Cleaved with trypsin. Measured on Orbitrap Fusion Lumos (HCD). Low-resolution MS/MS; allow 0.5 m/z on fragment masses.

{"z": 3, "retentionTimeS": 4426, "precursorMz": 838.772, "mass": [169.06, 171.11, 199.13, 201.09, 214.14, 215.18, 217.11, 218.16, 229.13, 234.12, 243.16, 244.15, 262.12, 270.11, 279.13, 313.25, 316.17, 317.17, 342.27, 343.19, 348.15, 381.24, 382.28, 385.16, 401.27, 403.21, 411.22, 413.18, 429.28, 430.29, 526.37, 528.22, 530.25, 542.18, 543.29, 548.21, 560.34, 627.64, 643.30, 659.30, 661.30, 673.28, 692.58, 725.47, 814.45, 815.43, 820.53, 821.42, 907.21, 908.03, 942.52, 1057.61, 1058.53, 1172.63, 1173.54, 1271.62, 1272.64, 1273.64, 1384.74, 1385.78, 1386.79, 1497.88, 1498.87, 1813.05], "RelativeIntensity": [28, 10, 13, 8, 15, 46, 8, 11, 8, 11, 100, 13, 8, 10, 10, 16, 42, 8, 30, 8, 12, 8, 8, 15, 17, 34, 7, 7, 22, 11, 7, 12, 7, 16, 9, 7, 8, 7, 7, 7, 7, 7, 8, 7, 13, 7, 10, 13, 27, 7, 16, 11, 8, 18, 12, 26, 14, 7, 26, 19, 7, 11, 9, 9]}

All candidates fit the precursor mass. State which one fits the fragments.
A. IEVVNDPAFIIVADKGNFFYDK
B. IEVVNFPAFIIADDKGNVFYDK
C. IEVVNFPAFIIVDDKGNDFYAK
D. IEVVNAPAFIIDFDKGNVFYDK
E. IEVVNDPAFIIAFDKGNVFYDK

C, that is, IEVVNFPAFIIVDDKGNDFYAK.

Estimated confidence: confident
Labelled peaks: y2-NH3 = 201.09 | a2 = 215.18 | y2 = 218.16 | b2 = 243.16 | b3 = 342.27 | y3 = 381.24 | y4 = 528.22 | y5 = 643.30 | y19³⁺ = 725.47 | y7 = 814.45 | y7 isotope = 815.43 | y16²⁺ = 907.21 | y8 = 942.52 | y9 = 1057.61 | y9 isotope = 1058.53 | y10 = 1172.63 | y10 isotope = 1173.54 | y11 = 1271.62 | y11 isotope = 1272.64 | y12 = 1384.74 | y12 isotope = 1385.78 | y13 = 1497.88 | y13 isotope = 1498.87 | y16 = 1813.05